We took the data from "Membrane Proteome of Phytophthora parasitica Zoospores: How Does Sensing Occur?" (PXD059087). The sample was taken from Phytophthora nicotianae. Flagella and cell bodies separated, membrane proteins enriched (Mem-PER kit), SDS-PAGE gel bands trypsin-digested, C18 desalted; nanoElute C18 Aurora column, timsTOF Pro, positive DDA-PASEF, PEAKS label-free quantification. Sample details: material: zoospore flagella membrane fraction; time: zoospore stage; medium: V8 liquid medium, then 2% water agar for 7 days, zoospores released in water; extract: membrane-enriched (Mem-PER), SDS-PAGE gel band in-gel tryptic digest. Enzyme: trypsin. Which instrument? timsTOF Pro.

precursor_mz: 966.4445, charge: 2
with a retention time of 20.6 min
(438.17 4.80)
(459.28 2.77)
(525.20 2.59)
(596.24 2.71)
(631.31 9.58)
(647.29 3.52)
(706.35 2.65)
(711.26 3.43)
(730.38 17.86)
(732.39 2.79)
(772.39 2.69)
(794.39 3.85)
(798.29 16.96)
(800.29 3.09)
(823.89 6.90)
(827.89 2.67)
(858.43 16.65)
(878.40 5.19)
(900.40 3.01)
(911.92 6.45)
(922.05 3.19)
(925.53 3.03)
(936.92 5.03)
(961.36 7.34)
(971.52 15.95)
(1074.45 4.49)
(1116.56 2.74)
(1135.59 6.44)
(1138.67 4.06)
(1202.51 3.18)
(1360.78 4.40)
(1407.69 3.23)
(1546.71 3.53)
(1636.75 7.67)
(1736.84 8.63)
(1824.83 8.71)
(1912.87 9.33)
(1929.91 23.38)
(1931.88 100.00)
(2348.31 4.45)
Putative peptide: KADGSATVQLYSDASC(cam)TSA [secure]
PTMs: carbamidomethylation on C16
Molecular formula: C78H126N22O33S
Calculated mass: 1930.8578 Da
Mass error: +8.6 ppm
Matched intensity: 68%
Cleavages seen: 11 of 18
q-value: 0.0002
Protein's organism: Phytophthora nicotianae
Cleavage: one end was not made by the enzyme
Fragment ions: 438.17 = y4, 525.20 = y5, 596.24 = y6, 711.26 = y7, 798.29 = y8, 961.36 = y9, 1074.45 = y10, 1202.51 = y11, 631.31 = b7, 730.38 = b8, 858.43 = b9, 971.52 = b10, 1407.69 = b14, 827.89 = b16^2, 878.40 = b17^2, 1116.56 = b11-H2O, 1636.75 = b16-H2O, 1824.83 = b18-H2O, 1931.88 = prec